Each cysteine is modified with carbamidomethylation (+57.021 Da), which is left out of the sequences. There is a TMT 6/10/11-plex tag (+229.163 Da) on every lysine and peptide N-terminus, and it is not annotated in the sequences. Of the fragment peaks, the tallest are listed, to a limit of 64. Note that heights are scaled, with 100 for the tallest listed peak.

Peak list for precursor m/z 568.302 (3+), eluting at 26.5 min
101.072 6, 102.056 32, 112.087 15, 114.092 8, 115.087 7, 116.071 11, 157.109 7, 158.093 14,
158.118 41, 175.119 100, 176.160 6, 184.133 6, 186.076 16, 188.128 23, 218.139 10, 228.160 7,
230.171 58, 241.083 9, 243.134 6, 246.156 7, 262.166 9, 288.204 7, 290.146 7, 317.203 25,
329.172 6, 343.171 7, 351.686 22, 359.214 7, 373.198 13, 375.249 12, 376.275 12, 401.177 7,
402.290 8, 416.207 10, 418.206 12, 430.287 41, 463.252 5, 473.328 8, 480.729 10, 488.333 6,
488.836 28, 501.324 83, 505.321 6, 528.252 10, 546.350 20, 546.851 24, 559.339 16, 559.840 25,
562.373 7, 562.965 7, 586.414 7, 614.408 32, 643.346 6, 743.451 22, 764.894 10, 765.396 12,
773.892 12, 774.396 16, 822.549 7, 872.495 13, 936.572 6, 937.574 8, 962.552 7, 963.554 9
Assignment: SLALEEEQRQDR, 99%
Chemical formula: C67[13C]4H120N21[15N]O26
Explained intensity: 58%
Bonds covered: 10 of 11
Source protein: Protein-cysteine N-palmitoyltransferase HHAT-like protein (Hhatl, Q9D1G3)
Location: 488-499
Observed mass: 1701.884 Da
Residues the ladder does not order: Q8-R9
Fragment assignments:
175.12,y1
501.32,b3
230.17,tag ion
430.29,b2
614.41,b4
102.06,E immonium
317.20,b1
351.69,y5^2
743.45,b5
112.09,R-NH3 immonium
158.09,y1-NH3
872.50,b6
765.40,b11^2 M+1
418.21,y3
480.73,y7^2
528.25,int. QRQD
416.21,y6^2
764.89,b11^2
402.29,a2
473.33,a3
401.18,y3-NH3
343.17,y5-NH3^2
157.11,y1-H2O
290.15,y2
586.41,a4
243.13,int. LE
101.07,Q immonium
643.35,b9^2

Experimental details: The sample originates from Mus musculus. Sample conditions: strain: C57BL/6 background; material: tibialis anterior muscle; health: mixed: healthy and Duchenne muscular dystrophy models; time: 16 weeks of age; multiplexed genotypes: wild type, mdx, mdx52 (3 mice each); fraction: IEF fraction 44. Protease used: trypsin. Peptides were fragmented with HCD and the spectra were recorded on Q Exactive.